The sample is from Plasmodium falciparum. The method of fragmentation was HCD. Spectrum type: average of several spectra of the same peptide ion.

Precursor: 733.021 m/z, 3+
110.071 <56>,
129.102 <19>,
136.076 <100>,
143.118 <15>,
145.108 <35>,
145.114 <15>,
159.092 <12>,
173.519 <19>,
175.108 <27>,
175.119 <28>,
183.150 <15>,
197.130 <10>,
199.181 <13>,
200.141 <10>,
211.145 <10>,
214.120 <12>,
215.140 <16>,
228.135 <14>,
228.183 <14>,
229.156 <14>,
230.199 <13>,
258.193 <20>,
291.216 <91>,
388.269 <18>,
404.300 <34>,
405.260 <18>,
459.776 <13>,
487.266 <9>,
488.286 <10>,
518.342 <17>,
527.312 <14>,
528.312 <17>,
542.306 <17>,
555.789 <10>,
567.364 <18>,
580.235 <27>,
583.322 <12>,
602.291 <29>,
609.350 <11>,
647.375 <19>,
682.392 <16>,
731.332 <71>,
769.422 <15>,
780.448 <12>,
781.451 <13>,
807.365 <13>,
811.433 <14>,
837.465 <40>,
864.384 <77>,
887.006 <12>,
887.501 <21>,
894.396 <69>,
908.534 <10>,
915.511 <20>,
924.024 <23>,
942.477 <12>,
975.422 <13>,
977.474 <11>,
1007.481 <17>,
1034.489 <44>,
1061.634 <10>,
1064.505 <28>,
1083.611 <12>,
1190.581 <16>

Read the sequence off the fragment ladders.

From precursor m/z 733.021 and charge 3+, the neutral mass comes to 2196.041 Da.

With water plus a proton (19.018) as the starting point, the y ladder from the C-terminus reads:
y1 175.119: +156.101 = R
y? 580.235: +405.116 = unidentified residues
y? 807.365: +227.130 = possibly A + R, or L/I + N, or Q + V
y? 864.384: +57.019 = G
y? 977.474: +113.090 = L/I
y? 1034.489: +57.015 = G
y? 1190.581: +156.092 = possibly R, or G + V
Final y -> MH+: 1006.47 = unidentified residues

b series | from N-terminus | start H+ (1.007):
b1 258.193: +257.186 = L/I with the terminal +144.10
b3 487.266: +229.073 = possibly D + N
b4 602.291: +115.025 = D
b5 731.332: +129.041 = E
b6 894.396: +163.064 = Y
b7 1007.481: +113.085 = L/I
b8 1064.505: +57.024 = G

Given the precursor mass, the b ion at 1064.505 and the y ion at 1034.489 break bonds that are 99.06 apart: V

Sequence with mass gaps: (+144.10)-L<229.073>DEYLGVGLG<227.130><405.116>R. L is written for L/I.

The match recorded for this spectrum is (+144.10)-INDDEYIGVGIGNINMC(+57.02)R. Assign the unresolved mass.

ND accounts for the 229.073 gap (calc. 229.070).
NI accounts for the 227.130 gap (calc. 227.127).
NMC(+57.02) accounts for the 405.116 gap (calc. 405.114).
Its calculated mass is 2196.043 Da, and the precursor gives 2196.041.

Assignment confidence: very strong
Interpreted peaks:
Y immonium 136.076
y7 864.384
b5 731.332
b6 894.396
y9 1034.489
cleaved tag 145.108
b4 602.291
y1 175.119
b8 1064.505
y4 580.235
b1 258.193
b7 1007.481
y11 1190.581
int. GIG 228.135
a1 230.199
y6 807.365
int. GVG 214.120
y8 977.474
b3 487.266